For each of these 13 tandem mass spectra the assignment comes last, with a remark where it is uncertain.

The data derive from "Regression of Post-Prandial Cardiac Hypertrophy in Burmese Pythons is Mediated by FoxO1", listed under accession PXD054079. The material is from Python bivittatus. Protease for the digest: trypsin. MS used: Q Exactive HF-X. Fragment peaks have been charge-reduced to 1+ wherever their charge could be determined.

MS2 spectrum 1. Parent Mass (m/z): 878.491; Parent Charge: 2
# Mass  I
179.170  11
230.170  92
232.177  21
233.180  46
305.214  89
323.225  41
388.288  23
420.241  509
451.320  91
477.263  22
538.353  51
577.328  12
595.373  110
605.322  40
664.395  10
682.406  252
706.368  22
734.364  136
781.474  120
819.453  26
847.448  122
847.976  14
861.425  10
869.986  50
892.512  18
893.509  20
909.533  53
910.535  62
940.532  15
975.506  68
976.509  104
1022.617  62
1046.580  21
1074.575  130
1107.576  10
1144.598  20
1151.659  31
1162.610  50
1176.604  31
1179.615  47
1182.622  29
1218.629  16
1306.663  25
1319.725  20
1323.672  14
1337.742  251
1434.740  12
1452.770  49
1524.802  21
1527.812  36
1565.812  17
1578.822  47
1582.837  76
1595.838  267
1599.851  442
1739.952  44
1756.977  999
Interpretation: [TMTpro]-N[Deamidated]GQEIQVSGSK[TMTpro]
Probability correct: 0.99
Backbone bonds with an ion: 10 of 10; From protein: Myosin-binding protein C, cardiac-type-like (LOC103067958, A0A9F2R9T7); Organism: Python bivittatus; Observed mass: 1754.967 Da
Fragment ions:
305.214 → intact tag
420.241 → b_1
451.320 → y_1
477.263 → b_2
538.353 → y_2
577.328 → a_3
595.373 → y_3
605.322 → b_3
664.395 → y_4-H2O
682.406 → y_4
706.368 → a_4
734.364 → b_4
781.474 → y_5
819.453 → a_5
847.448 → b_5
892.512 → y_6-NH3
893.509 → y_6-NH3 13C
909.533 → y_6
975.506 → b_6
1022.617 → y_7
1046.580 → a_7
1074.575 → b_7
1151.659 → y_8
1218.629 → b_9

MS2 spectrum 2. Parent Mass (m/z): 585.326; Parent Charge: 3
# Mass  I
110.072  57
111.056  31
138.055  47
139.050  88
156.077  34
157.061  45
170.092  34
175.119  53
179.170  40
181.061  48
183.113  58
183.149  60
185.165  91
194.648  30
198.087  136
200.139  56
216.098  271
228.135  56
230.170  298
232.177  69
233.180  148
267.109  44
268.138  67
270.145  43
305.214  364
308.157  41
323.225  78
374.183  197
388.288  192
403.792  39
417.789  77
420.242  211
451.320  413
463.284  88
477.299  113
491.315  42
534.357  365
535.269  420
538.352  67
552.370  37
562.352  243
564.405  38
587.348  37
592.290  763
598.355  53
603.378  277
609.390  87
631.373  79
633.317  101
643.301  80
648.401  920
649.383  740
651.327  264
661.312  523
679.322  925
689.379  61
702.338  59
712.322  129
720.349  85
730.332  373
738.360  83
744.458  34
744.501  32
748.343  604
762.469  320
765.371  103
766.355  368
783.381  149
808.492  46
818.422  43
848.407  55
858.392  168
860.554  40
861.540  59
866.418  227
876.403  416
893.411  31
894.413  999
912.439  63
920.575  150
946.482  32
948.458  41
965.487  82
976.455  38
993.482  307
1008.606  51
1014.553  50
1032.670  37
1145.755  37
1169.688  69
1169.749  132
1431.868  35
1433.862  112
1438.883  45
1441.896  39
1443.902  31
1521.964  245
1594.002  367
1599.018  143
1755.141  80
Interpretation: [TMTpro]-DDGSSQVINT[Dehydrated]K[TMTpro]
Probability correct: 0.90
Backbone bonds with an ion: 10 of 10; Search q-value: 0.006; From protein: Dihydrolipoyl dehydrogenase (DLD, A0A9F5JBR0); Organism: Python bivittatus; Observed mass: 1752.956 Da
Fragment ions:
170.092 → int(NT[Dehydrated]-CO)
198.087 → int(NT[Dehydrated])
200.139 → int(QV-CO)
216.098 → int(SQ)
228.135 → int(QV)
305.214 → intact tag
420.242 → b_1
451.320 → y_1
534.357 → y_2
535.269 → b_2
592.290 → b_3
631.373 → y_3-NH3
648.401 → y_3
651.327 → a_4
661.312 → b_4-H2O
679.322 → b_4
738.360 → a_5
744.458 → y_4-NH3
748.343 → b_5-H2O
766.355 → b_5
860.554 → y_5
866.418 → a_6
876.403 → b_6-H2O
894.413 → b_6
965.487 → a_7
976.455 → b_7-NH3
993.482 → b_7

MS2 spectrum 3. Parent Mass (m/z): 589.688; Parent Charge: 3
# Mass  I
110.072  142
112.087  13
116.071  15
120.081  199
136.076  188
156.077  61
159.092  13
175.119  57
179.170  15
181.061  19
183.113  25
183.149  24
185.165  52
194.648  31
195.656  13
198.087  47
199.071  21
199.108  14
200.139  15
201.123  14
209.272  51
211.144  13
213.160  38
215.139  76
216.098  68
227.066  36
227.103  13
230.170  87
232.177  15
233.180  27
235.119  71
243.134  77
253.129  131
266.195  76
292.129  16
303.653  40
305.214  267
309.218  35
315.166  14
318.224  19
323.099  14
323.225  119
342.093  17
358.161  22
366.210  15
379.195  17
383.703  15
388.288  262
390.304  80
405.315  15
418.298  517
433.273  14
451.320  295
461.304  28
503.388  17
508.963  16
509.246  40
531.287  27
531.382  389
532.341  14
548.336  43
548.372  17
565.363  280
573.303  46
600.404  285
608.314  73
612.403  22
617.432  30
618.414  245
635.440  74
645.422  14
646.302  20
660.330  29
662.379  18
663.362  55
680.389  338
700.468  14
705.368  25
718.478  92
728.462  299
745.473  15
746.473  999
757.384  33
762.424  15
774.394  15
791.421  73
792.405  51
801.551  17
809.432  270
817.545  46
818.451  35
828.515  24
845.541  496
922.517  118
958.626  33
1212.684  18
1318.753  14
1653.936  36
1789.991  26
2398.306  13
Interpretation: [TMTpro]-IISQVLEN[Deamidated]NK[TMTpro]
Probability correct: 0.99
Backbone bonds with an ion: 9 of 9; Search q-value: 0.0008; From protein: Alpha-aminoadipic semialdehyde dehydrogenase (ALDH7A1, A0A9F2KV25); Organism: Python bivittatus; Observed mass: 1766.042 Da
Fragment ions:
183.113 → int(IS-H2O)
185.165 → int(VL-CO)
198.087 → int(SQ-H2O)
201.123 → int(IS)
213.160 → int(VL)
215.139 → int(LE-CO)
216.098 → int(SQ)
243.134 → int(LE)
305.214 → intact tag
315.166 → int(SQV)
358.161 → int(LEN[Deamidated])
390.304 → a_1
418.298 → b_1
451.320 → y_1
503.388 → a_2
531.382 → b_2
548.336 → y_2-NH3
565.363 → y_2
600.404 → b_3-H2O
618.414 → b_3
662.379 → y_3-H2O
663.362 → y_3-NH3
680.389 → y_3
718.478 → a_4
728.462 → b_4-H2O
746.473 → b_4
791.421 → y_4-H2O
792.405 → y_4-NH3
809.432 → y_4
817.545 → a_5
828.515 → b_5-NH3
845.541 → b_5
922.517 → y_5
958.626 → b_6

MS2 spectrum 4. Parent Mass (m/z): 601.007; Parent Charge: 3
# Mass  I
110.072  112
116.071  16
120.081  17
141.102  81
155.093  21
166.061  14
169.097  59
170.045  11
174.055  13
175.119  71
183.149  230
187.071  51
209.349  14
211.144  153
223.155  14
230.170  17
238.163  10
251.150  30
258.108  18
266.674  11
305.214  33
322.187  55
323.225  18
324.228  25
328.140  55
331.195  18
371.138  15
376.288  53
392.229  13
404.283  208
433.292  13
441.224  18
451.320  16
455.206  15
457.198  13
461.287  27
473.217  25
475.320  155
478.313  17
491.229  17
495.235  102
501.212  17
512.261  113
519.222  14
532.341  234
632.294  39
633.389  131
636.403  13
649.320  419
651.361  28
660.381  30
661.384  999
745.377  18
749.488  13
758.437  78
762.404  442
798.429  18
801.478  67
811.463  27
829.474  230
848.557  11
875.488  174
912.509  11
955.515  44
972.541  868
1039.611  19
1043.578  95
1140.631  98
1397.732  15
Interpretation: [TMTpro]-VAGEPAPIIHW[Trp->Kynurenin]FR
Probability correct: 0.90
Backbone bonds with an ion: 12 of 12; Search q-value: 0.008; From protein: Titin (TTN, A0A9F5I8Y1); Organism: Python bivittatus; Observed mass: 1799.999 Da
Fragment ions:
110.072 → Imm-H
120.081 → Imm-F
141.102 → int(PA-CO)
169.097 → int(PA)
175.119 → y_1
183.149 → int(PI-CO)
187.071 → int(GE)
211.144 → int(PI)
223.155 → int(IH-CO)
251.150 → int(IH)
258.108 → int(AGE)
305.214 → intact tag
322.187 → y_2
324.228 → int(PII)
328.140 → int(HW[Trp->Kynurenin])
376.288 → a_1
404.283 → b_1
441.224 → int(IHW[Trp->Kynurenin])
461.287 → int(PIIH)
475.320 → b_2
495.235 → y_3-NH3
512.261 → y_3
532.341 → b_3
632.294 → y_4-NH3
633.389 → a_4
649.320 → y_4
651.361 → int(PIIHW[Trp->Kynurenin])
661.384 → b_4
745.377 → y_5-NH3
758.437 → b_5
762.404 → y_5
798.429 → int(PIIHW[Trp->Kynurenin]F)
801.478 → a_6
811.463 → b_6-H2O
829.474 → b_6
875.488 → y_6
955.515 → y_7-NH3
972.541 → y_7
1039.611 → b_8
1043.578 → y_8
1140.631 → y_9
1397.732 → y_12

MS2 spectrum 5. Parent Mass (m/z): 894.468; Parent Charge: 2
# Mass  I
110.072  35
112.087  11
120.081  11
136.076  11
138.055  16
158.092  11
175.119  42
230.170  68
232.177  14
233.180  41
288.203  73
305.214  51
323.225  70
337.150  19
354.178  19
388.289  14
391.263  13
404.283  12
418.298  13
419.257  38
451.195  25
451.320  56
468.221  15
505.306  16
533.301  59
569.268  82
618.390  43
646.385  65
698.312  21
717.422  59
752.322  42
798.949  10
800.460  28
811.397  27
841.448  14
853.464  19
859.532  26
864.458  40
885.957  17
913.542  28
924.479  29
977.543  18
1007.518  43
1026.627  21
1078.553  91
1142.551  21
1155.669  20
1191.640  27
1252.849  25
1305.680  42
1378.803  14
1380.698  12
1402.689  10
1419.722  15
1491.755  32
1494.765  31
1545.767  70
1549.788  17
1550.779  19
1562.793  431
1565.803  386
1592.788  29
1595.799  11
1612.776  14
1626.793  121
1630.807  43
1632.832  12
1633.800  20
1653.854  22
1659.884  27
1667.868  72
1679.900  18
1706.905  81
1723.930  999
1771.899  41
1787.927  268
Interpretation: [TMTpro]-NNIAM[Dioxidation]ILETNYR
Probability correct: 0.40
Could also be: other [0.60]
Observed mass: 1786.921 Da
Fragment ions:
112.087 → Imm-R-NH3
136.076 → Imm-Y
158.092 → y_1-NH3
175.119 → y_1
305.214 → intact tag
391.263 → a_1
419.257 → b_1
505.306 → a_2
533.301 → b_2
618.390 → a_3
646.385 → b_3
717.422 → b_4
885.957 → p-NH3++
1142.551 → y_9
1595.799 → b_11-H2O
1787.927 → p

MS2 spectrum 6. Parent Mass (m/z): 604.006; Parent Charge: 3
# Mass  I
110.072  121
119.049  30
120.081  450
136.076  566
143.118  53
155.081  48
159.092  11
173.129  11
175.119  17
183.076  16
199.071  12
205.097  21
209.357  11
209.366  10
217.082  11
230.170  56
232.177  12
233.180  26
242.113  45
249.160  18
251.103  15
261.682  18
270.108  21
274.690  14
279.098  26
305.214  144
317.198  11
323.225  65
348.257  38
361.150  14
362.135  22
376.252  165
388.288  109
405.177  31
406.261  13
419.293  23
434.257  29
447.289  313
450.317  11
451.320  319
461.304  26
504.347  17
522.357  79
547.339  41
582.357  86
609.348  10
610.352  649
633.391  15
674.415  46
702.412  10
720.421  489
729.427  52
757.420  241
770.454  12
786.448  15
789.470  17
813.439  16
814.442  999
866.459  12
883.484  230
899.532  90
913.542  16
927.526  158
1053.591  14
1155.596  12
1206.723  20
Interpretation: [TMTpro]-AAYFGIYD[Dehydrated]TAK[TMTpro]
Probability correct: 0.50
Could also be: [TMTpro]-AAYFGIYDT[Dehydrated]AK[TMTpro] [0.40]
The site of the modification is ambiguous.
Observed mass: 1808.996 Da
Fragment ions, taking the likeliest candidate:
120.081 → Imm-F
136.076 → Imm-Y
199.071 → int(D[Dehydrated]T)
205.097 → int(FG)
261.682 → y_2++
270.108 → int(D[Dehydrated]TA)
305.214 → intact tag
348.257 → a_1
362.135 → int(YD[Dehydrated]T)
376.252 → b_1
419.293 → a_2
447.289 → b_2
451.320 → y_1
504.347 → y_2-H2O
522.357 → y_2
582.357 → a_3
610.352 → b_3
702.412 → y_4-H2O
720.421 → y_4
729.427 → a_4
757.420 → b_4
786.448 → a_5
814.442 → b_5
866.459 → y_5-NH3
883.484 → y_5
899.532 → a_6
927.526 → b_6
1053.591 → y_7

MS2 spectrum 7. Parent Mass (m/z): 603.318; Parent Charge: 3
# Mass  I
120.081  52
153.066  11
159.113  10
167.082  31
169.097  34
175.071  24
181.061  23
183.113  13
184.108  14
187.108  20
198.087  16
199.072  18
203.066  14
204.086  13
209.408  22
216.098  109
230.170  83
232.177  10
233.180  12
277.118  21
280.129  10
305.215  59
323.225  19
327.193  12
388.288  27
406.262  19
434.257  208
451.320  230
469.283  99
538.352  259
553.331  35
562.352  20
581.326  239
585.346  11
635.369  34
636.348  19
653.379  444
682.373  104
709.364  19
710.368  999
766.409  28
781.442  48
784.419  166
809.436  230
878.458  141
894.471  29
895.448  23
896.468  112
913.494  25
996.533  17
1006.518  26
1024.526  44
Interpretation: [TMTpro]-EFEVSQMN[Deamidated]SK[TMTpro]
Probability correct: 0.99
Backbone bonds with an ion: 9 of 9; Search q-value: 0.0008; From protein: Myosin heavy chain, cardiac muscle isoform isoform X3 (LOC103050634, A0A9F2QWV4); Organism: Python bivittatus; Observed mass: 1806.932 Da
Fragment ions:
120.081 → Imm-F
159.113 → int(VS-CO)
169.097 → int(VS-H2O)
175.071 → int(N[Deamidated]S-CO)
187.108 → int(VS)
198.087 → int(SQ-H2O)
203.066 → int(N[Deamidated]S)
216.098 → int(SQ)
277.118 → int(FE)
305.215 → intact tag
327.193 → y_3++
406.262 → a_1
434.257 → b_1
451.320 → y_1
538.352 → y_2
553.331 → a_2
581.326 → b_2
635.369 → y_3-H2O
636.348 → y_3-NH3
653.379 → y_3
682.373 → a_3
710.368 → b_3
766.409 → y_4-H2O
781.442 → a_4
784.419 → y_4
809.436 → b_4
878.458 → b_5-H2O
894.471 → y_5-H2O
895.448 → y_5-NH3
896.468 → b_5
996.533 → a_6
1006.518 → b_6-H2O
1024.526 → b_6

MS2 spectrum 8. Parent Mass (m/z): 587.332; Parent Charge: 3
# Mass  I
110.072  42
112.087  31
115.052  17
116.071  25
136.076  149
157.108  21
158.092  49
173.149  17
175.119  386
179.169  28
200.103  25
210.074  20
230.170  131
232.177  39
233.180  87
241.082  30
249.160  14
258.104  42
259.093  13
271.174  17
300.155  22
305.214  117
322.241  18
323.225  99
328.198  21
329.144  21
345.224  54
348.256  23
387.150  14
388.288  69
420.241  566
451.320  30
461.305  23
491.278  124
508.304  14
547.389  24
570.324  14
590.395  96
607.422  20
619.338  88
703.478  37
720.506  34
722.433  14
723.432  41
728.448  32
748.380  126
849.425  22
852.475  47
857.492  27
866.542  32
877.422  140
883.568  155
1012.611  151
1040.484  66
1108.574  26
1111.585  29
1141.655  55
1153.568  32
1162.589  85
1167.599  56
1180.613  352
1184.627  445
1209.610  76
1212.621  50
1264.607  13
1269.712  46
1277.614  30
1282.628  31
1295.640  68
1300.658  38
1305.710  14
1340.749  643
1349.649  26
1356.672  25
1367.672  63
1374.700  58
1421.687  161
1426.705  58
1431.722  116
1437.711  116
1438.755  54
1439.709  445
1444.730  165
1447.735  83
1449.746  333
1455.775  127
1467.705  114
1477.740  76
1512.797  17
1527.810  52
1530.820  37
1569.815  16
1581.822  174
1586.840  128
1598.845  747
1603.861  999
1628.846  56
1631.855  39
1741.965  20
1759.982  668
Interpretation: [TMTpro]-N[Deamidated]AQEEYIK[TMTpro]R
Probability correct: 0.99
Backbone bonds with an ion: 8 of 8; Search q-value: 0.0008; From protein: Fructose-bisphosphate aldolase (ALDOA, A0A9F2MXU9); Organism: Python bivittatus; Observed mass: 1758.974 Da
Fragment ions:
112.087 → Imm-R-NH3
136.076 → Imm-Y
157.108 → y_1-H2O
158.092 → y_1-NH3
175.119 → y_1
305.214 → intact tag
329.144 → int(AQE)
387.150 → int(QEE)
420.241 → b_1
491.278 → b_2
590.395 → y_2-NH3
607.422 → y_2
619.338 → b_3
703.478 → y_3-NH3
720.506 → y_3
748.380 → b_4
849.425 → a_5
866.542 → y_4-NH3
877.422 → b_5
883.568 → y_4
1012.611 → y_5
1040.484 → b_6
1141.655 → y_6
1153.568 → b_7
1269.712 → y_7
1340.749 → y_8
1759.982 → p

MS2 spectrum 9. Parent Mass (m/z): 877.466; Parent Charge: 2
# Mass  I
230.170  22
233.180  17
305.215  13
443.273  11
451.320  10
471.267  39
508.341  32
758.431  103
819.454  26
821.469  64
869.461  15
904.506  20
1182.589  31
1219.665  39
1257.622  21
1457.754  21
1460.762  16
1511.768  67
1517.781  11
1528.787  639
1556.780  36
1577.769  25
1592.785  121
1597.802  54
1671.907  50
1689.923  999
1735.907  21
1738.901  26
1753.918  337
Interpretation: LSNRPAFM[Oxidation]PSEGK[TMTpro]
Probability correct: 0.40
Could also be: ISNRPAFM[Oxidation]PSEGK[TMTpro] [0.40]; other [0.20]
Leucine and isoleucine cannot be told apart here.
Observed mass: 1752.917 Da
Fragment ions, taking the likeliest candidate:
305.215 → intact tag
443.273 → a_4
451.320 → y_1
471.267 → b_4
508.341 → y_2
821.469 → y_5
869.461 → b_8-CH4SO
904.506 → y_6-CH4SO
1182.589 → b_11-CH4SO
1219.665 → y_9-CH4SO
1753.918 → p

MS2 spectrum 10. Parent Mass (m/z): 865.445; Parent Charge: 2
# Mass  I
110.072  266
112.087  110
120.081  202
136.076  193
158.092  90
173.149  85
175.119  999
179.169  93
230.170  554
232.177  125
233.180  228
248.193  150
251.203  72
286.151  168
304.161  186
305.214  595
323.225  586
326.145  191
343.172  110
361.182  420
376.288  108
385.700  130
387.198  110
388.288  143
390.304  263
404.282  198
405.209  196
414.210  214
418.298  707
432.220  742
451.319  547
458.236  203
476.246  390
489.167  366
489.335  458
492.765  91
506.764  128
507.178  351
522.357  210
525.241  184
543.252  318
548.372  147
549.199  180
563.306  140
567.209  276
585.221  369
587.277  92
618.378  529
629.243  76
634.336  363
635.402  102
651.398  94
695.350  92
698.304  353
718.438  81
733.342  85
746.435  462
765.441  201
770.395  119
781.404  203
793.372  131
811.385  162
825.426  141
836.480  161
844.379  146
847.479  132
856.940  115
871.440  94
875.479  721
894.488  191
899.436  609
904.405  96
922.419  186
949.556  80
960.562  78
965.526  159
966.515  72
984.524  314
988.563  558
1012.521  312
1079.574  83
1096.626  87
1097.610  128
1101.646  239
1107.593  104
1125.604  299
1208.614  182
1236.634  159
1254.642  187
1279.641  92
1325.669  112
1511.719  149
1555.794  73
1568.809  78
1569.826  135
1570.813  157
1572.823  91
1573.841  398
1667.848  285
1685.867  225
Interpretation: [TMTpro]-LAEQELLEATER, carrying an aluminium ion in place of three protons (+23.958 Da) at an undetermined site
Probability correct: 0.90
From protein: Myosin heavy chain, cardiac muscle isoform isoform X3 (LOC103050634, A0A9F2QWV4); Organism: Python bivittatus; Observed mass: 1728.875 Da
Fragment ions:
112.087 → Imm-R-NH3
158.092 → y_1-NH3
175.119 → y_1
286.151 → y_2-H2O
304.161 → y_2
305.214 → intact tag
387.198 → y_3-H2O
390.304 → a_1
405.209 → y_3
418.298 → b_1
458.236 → y_4-H2O
476.246 → y_4
489.335 → b_2
618.378 → b_3
629.243 → y_5
718.438 → a_4
746.435 → b_4
847.479 → a_5
856.940 → p-NH3++
875.479 → b_5
960.562 → a_6
988.563 → b_6
1101.646 → b_7
1236.634 → b_8-H2O
1254.642 → b_8

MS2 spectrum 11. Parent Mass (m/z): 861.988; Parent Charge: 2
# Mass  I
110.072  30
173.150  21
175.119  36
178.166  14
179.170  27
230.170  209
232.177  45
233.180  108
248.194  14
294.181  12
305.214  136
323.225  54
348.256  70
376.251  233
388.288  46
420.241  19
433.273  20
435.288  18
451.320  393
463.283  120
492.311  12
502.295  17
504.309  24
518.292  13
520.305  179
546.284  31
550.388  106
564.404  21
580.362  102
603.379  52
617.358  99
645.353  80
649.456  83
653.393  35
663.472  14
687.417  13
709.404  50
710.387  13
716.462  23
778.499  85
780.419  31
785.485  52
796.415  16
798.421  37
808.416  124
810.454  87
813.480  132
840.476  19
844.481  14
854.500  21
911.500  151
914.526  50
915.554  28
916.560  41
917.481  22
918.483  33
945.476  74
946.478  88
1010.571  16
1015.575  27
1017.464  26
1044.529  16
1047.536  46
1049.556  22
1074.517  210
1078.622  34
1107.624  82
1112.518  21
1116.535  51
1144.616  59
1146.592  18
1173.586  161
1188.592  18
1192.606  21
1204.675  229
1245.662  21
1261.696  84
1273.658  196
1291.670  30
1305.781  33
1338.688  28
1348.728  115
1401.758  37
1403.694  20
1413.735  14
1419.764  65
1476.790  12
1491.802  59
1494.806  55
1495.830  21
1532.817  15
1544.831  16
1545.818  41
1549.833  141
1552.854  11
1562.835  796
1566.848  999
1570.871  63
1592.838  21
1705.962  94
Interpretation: [TMTpro]-S[Dehydrated]DGVYHEVVK[TMTpro]
Probability correct: 0.45
Could also be: [TMTpro]-SD[Dehydrated]GVYHEVVK[TMTpro] [0.45]
The site of the modification is ambiguous.
From protein: [histone H3]-lysine(4) N-trimethyltransferase (SMYD1, A0A9F2WFV7); Organism: Python bivittatus; Observed mass: 1721.961 Da
Fragment ions, taking the likeliest candidate:
110.072 → Imm-H
305.214 → intact tag
451.320 → y_1
518.292 → a_3
546.284 → b_3
550.388 → y_2
617.358 → a_4
645.353 → b_4
649.456 → y_3
778.499 → y_4
780.419 → a_5
808.416 → b_5
915.554 → y_5
917.481 → a_6
945.476 → b_6
946.478 → b_6 13C
1074.517 → b_7
1078.622 → y_6
1173.586 → b_8

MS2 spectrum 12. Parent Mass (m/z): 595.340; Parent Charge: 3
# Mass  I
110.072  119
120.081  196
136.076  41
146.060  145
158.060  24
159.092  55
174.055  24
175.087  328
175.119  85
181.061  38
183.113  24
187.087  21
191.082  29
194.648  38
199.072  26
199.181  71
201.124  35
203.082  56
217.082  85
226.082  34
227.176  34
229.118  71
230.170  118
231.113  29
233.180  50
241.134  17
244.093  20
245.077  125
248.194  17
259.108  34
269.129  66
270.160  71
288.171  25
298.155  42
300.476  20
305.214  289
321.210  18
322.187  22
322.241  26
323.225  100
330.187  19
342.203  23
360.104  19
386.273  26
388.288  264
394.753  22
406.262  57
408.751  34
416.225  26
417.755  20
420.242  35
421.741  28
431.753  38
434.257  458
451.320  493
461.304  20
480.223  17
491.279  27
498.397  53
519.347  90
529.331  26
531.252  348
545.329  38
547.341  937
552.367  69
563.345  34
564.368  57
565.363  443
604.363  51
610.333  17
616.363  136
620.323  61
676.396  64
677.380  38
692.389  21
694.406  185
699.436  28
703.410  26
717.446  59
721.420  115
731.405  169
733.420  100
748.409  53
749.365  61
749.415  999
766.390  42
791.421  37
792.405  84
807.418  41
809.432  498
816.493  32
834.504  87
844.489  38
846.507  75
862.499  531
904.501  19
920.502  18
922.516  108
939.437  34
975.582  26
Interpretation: [TMTpro]-ELW[Oxidation]LIDENK[TMTpro]
Probability correct: 0.75
Could also be: other [0.25]
Observed mass: 1782.998 Da
Fragment ions:
159.092 → Imm-W
199.181 → int(LI-CO)
201.124 → int(ID-CO)
217.082 → int(DE-CO)
226.082 → int(EN-H2O)
227.176 → int(LI)
229.118 → int(ID)
244.093 → int(EN)
245.077 → int(DE)
305.214 → intact tag
342.203 → int(LID)
406.262 → a_1
434.257 → b_1
451.320 → y_1
519.347 → a_2
529.331 → b_2-H2O
547.341 → b_2
565.363 → y_2
610.333 → y_7-H2O++
676.396 → y_3-H2O
677.380 → y_3-NH3
694.406 → y_3
721.420 → a_3
731.405 → b_3-H2O
749.415 → b_3
791.421 → y_4-H2O
792.405 → y_4-NH3
809.432 → y_4
834.504 → a_4
844.489 → b_4-H2O
862.499 → b_4
904.501 → y_5-H2O
922.516 → y_5
975.582 → b_5

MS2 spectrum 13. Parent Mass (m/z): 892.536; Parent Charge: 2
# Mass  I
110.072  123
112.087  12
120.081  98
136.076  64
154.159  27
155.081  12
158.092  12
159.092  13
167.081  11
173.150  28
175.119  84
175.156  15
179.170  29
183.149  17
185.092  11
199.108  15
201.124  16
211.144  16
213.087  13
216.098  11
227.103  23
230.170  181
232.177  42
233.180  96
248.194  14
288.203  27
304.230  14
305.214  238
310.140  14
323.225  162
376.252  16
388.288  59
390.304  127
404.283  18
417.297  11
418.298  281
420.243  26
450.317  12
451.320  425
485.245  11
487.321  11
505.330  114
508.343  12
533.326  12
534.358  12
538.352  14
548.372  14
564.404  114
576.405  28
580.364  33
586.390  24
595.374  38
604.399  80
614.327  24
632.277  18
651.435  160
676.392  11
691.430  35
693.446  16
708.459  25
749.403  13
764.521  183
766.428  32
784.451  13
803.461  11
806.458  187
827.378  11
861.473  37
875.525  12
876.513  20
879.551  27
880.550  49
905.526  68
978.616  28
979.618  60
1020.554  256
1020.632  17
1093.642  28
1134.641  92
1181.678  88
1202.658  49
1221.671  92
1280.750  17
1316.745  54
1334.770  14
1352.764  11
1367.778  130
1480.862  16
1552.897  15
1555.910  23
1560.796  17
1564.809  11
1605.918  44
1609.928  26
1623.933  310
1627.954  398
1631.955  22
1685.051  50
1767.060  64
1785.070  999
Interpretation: [TMTpro]-ISVSDVDLSLK[TMTpro]
Probability correct: 0.75
Could also be: other [0.25]
Observed mass: 1783.057 Da
Fragment ions:
305.214 → intact tag
390.304 → a_1
418.298 → b_1
451.320 → y_1
487.321 → b_2-H2O
505.330 → b_2
564.404 → y_2
576.405 → a_3
586.390 → b_3-H2O
604.399 → b_3
651.435 → y_3
691.430 → b_4
764.521 → y_4
806.458 → b_5
879.551 → y_5
905.526 → b_6
978.616 → y_6
1020.554 → b_7
1093.642 → y_7
1202.658 → b_9-H2O